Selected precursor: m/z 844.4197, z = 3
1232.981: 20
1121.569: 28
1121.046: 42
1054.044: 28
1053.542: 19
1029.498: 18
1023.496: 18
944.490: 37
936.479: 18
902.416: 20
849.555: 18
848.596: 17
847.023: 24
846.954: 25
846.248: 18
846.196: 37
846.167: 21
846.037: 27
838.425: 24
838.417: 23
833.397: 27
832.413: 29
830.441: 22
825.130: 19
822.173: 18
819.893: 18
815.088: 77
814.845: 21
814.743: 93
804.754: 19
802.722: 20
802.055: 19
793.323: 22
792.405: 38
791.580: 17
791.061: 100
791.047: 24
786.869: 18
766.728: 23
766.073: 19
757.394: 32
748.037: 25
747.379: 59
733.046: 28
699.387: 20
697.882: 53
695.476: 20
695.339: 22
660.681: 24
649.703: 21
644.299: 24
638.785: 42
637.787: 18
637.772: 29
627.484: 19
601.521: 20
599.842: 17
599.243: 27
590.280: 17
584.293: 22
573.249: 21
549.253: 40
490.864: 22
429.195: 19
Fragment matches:
429.195 y4
573.249 y6 +GS
637.787 y12++
786.869 y15++ +NAI
697.882 b12++
944.490 b16++
838.417 parent-H2O+++
Top candidate: KYNAEKPKNAIHTYTQAGSHMAA
Match confidence: 0.90
Could also be: nothing close
Mass error: -0.6 ppm | Bonds covered: 6 of 22 | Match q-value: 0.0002

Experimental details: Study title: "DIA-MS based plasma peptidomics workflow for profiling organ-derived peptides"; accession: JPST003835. The biological source of the sample is Mus musculus. Recorded for this sample: material: liver; extract: endogenous peptide extract. Protease treatment was omitted before the peptides were measured. Recorded on timsTOF HT.